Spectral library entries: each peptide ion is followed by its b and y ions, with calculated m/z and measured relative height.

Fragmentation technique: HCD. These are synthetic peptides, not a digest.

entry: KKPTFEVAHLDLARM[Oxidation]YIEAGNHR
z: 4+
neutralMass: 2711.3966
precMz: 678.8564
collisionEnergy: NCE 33
mz: [1129.560, 1056.026, 991.505, 941.971, 906.452, 901.514, 862.108, 837.923, 819.409, 796.406, 787.059, 781.381, 753.376, 731.409, 723.867, 667.325, 661.339, 604.637, 554.279, 519.790, 483.242, 366.208, 257.197, 175.119, 129.102]
height: [11, 8, 12, 23, 17, 5, 7, 18, 71, 5, 8, 19, 13, 5, 13, 6, 6, 10, 12, 3, 4, 4, 24, 37, 100]
assignment: ["y19 2+", "y18 2+", "y17 2+", "y16 2+", "y15 2+", "b8", "y22 3+", "y14 2+", "y21 3+", "y7", "y20 3+", "y13 2+", "y19 3+", "b6", "y12 2+", "y11 2+", "y17 3+", "y15 3+", "y5", "b9 2+", "y4", "b6 2+", "b2", "y1", "b2 2+"]

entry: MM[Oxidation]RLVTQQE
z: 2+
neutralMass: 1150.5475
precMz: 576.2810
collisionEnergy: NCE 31
mz: [1004.502, 876.443, 873.479, 748.384, 647.337, 548.268, 505.225, 502.754, 438.725, 435.184, 404.178, 374.696, 324.172, 279.083, 276.119, 274.638, 148.060]
height: [10, 73, 3, 56, 100, 14, 6, 8, 13, 8, 3, 11, 7, 1, 33, 1, 21]
assignment: ["b8", "b7", "y7", "b6", "b5", "b4", "y4", "b8 2+", "b7 2+", "b3", "y3", "b6 2+", "b5 2+", "b2", "y2", "b4 2+", "y1"]

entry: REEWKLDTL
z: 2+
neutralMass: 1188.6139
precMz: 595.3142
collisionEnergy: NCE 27
mz: [1058.526, 957.479, 842.452, 775.435, 729.368, 601.273, 589.356, 529.767, 479.243, 461.261, 421.730, 415.194, 365.188, 348.177, 286.151, 233.150, 132.102]
height: [3, 48, 43, 5, 63, 45, 6, 56, 100, 6, 25, 24, 4, 9, 4, 38, 6]
assignment: ["b8", "b7", "b6", "y6", "b5", "b4", "y5", "b8 2+", "b7 2+", "y4", "b6 2+", "b3", "b5 2+", "y3", "b2", "y2", "y1"]

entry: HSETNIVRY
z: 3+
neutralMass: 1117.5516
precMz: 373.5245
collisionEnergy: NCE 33
mz: [569.231, 550.335, 455.188, 437.251, 338.182, 225.098, 182.081]
height: [16, 16, 14, 100, 69, 44, 73]
assignment: ["b5", "y4", "b4", "y3", "y2", "b2", "y1"]

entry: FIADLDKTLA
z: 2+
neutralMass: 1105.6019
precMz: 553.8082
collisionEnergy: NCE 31
mz: [959.541, 904.477, 846.457, 803.430, 775.420, 675.335, 660.393, 560.308, 547.309, 452.742, 447.224, 432.282, 332.197, 330.700, 304.187, 261.160, 203.139]
height: [7, 26, 100, 3, 24, 3, 20, 2, 20, 2, 9, 19, 7, 1, 1, 74, 8]
assignment: ["y9", "b8", "y8", "b7", "y7", "b6", "y6", "b5", "y5", "b8 2+", "b4", "y4", "b3", "y6 2+", "y3", "b2", "y2"]

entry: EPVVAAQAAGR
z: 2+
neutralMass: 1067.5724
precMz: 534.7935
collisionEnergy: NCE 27
mz: [842.484, 743.416, 644.347, 573.310, 567.314, 502.273, 496.277, 470.272, 425.239, 421.746, 374.215, 372.212, 326.171, 322.677, 303.178, 287.159, 251.640, 232.140, 227.103, 175.119]
height: [12, 33, 100, 67, 1, 22, 2, 6, 3, 2, 15, 9, 3, 2, 7, 1, 1, 5, 2, 1]
assignment: ["y9", "y8", "y7", "y6", "b6", "y5", "b5", "y10 2+", "b4", "y9 2+", "y4", "y8 2+", "b3", "y7 2+", "y3", "y6 2+", "y5 2+", "y2", "b2", "y1"]

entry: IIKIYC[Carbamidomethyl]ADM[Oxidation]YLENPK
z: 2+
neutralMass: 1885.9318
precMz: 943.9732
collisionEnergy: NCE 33
mz: [1660.771, 1643.781, 1532.676, 1419.592, 1287.611, 1256.529, 1096.498, 1025.461, 977.512, 910.434, 887.431, 830.889, 791.448, 763.398, 631.418, 628.768, 600.335, 487.251, 468.354, 358.208, 355.270, 244.166, 227.175, 147.113]
height: [11, 9, 38, 82, 6, 50, 26, 16, 6, 21, 11, 75, 9, 17, 16, 8, 21, 32, 100, 58, 39, 97, 36, 19]
assignment: ["y13", "b13", "y12", "y11", "b10", "y10", "y9", "y8", "b8", "y7", "y14 2+", "y13 2+", "b6", "y6", "b5", "y10 2+", "y5", "y4", "b4", "y3", "b3", "y2", "b2", "y1"]

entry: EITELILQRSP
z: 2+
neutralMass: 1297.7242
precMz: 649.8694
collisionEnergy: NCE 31
mz: [1056.605, 955.557, 826.515, 713.430, 600.346, 586.308, 487.262, 473.224, 359.204, 344.182, 243.134, 203.103, 116.071]
height: [74, 40, 40, 84, 100, 19, 36, 23, 23, 22, 21, 26, 11]
assignment: ["y9", "y8", "y7", "y6", "y5", "b5", "y4", "b4", "y3", "b3", "b2", "y2", "y1"]

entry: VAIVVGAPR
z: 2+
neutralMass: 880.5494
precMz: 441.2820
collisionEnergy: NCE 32
mz: [782.488, 711.451, 598.367, 499.299, 400.230, 383.265, 343.209, 299.687, 284.197, 272.172, 250.153, 175.119, 171.113]
height: [12, 28, 73, 100, 64, 8, 4, 1, 34, 5, 2, 6, 33]
assignment: ["y8", "y7", "y6", "y5", "y4", "b4", "y3", "y6 2+", "b3", "y2", "y5 2+", "y1", "b2"]